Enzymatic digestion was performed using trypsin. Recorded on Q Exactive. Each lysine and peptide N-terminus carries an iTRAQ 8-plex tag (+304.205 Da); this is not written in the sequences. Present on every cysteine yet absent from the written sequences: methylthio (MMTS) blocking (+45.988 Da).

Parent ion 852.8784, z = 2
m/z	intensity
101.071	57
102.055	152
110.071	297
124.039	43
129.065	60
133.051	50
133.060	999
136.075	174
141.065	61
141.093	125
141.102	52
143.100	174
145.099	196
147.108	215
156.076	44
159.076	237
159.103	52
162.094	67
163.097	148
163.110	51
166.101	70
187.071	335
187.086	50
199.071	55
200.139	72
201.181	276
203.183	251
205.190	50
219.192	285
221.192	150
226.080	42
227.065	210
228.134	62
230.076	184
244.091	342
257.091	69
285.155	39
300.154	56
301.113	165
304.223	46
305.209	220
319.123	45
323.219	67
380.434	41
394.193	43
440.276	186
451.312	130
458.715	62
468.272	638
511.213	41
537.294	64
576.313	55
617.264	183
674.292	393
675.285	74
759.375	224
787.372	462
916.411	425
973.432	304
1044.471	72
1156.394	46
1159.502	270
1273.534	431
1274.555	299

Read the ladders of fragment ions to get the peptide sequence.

The precursor m/z of 852.8784 at charge 2+ translates to a neutral mass of 1703.742 Da.

For the b series, read from the N-terminus and start from a proton (1.007):
b1 468.272: +467.265 = Y with the terminal +304.21
b2 617.264: +148.992 = C(+45.99)
b3 674.292: +57.028 = G
b4 787.372: +113.080 = L/I
b5 916.411: +129.039 = E
b6 973.432: +57.021 = G
b7 1044.471: +71.039 = A
b8 1159.502: +115.031 = D
b9 1273.534: +114.032 = N
From the last b ion up to MH+ less water: 413.20 = unidentified residues

Putting the steps together: YCGLEGADN[413.20]. This is not a full sequence. Each L may be isoleucine.

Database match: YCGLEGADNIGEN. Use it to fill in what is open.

- IGEN: calculated 413.191, observed 413.20
Its calculated mass is 1703.744 Da, and the precursor gives 1703.742.

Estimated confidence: 0.99
Identified fragments: 101.071 -> internal GA-CO; 102.055 -> imm(E); 129.065 -> internal GA; 133.060 -> y1; 136.075 -> imm(Y); 159.076 -> internal EG-CO; 187.071 -> internal EG; 200.139 -> internal NI-CO; 228.134 -> internal NI; 230.076 -> internal DN; 244.091 -> y2-H2O; 285.155 -> internal NIG; 300.154 -> internal GLE; 301.113 -> y3-H2O; 305.209 -> tag ion; 319.123 -> y3; 440.276 -> a1; 468.272 -> b1; 617.264 -> b2; 674.292 -> b3; 759.375 -> a4; 787.372 -> b4; 916.411 -> b5; 973.432 -> b6; 1044.471 -> b7; 1159.502 -> b8; 1273.534 -> b9